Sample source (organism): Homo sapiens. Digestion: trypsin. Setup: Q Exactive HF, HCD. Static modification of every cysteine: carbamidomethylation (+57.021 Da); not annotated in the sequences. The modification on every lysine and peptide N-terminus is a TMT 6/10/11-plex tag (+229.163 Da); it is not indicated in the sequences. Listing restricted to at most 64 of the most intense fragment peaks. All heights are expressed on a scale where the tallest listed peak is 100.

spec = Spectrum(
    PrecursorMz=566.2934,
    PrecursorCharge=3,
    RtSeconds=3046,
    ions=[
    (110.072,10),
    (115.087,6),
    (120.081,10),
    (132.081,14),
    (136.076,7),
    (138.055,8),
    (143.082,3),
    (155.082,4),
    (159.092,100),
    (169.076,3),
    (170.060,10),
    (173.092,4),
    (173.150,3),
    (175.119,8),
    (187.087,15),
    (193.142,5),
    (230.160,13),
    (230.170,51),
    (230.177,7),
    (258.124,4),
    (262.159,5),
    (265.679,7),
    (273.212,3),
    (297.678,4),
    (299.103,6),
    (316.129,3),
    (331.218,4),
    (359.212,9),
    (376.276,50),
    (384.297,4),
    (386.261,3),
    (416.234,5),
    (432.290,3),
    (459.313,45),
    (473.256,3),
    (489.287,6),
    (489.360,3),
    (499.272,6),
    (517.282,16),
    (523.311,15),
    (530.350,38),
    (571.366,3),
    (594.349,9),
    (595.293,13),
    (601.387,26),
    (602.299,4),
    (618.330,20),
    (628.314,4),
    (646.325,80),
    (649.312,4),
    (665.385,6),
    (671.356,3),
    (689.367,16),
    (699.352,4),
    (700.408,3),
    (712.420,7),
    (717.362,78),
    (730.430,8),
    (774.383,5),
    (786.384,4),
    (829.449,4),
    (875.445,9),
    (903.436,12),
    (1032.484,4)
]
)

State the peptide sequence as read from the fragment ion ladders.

The precursor m/z of 566.2934 at charge 3+ translates to a neutral mass of 1695.858 Da.

Start at 19.018 (water plus a proton) and follow the y series from the C-terminus:
y1 376.276: +357.258 = K(+229.16)
y2 523.311: +147.035 = M(+15.99)
y3 594.349: +71.038 = A
y4 665.385: +71.036 = A
From the end of the y ladder to the whole peptide (MH+): 1031.48 = a stretch of undetermined residues

From a start of one proton (1.007), the b ions read from the N-terminal end:
b1 359.212: +358.205 = E with the terminal +229.16
b2 416.234: +57.022 = G
b3 517.282: +101.048 = T
b4 646.325: +129.043 = E
b5 717.362: +71.037 = A
b6 903.436: +186.074 = W
b7 1032.484: +129.048 = E

Matched to EGTEAWEAAM[Oxidation]K, 1695.854 Da calc.

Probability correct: 99%
Peak identities: int. AA-CO at 115.087, int. AA at 143.082, immonium W at 159.092, y2-CH4SO++ at 230.160, tag ion at 230.170, int. AW at 258.124, y2++ at 262.159, y3-CH4SO++ at 265.679, y3++ at 297.678, int. WE at 316.129, a1 at 331.218, b1 at 359.212, y1 at 376.276, b2 at 416.234, y2-CH4SO at 459.313, a3 at 489.287, b3-H2O at 499.272, b3 at 517.282, y2 at 523.311, y3-CH4SO at 530.350, y3 at 594.349, y4-CH4SO at 601.387, a4 at 618.330, b4-H2O at 628.314, b4 at 646.325, y4 at 665.385, a5 at 689.367, b5-H2O at 699.352, b5 at 717.362, y5-CH4SO at 730.430, a6 at 875.445, b6 at 903.436, b7 at 1032.484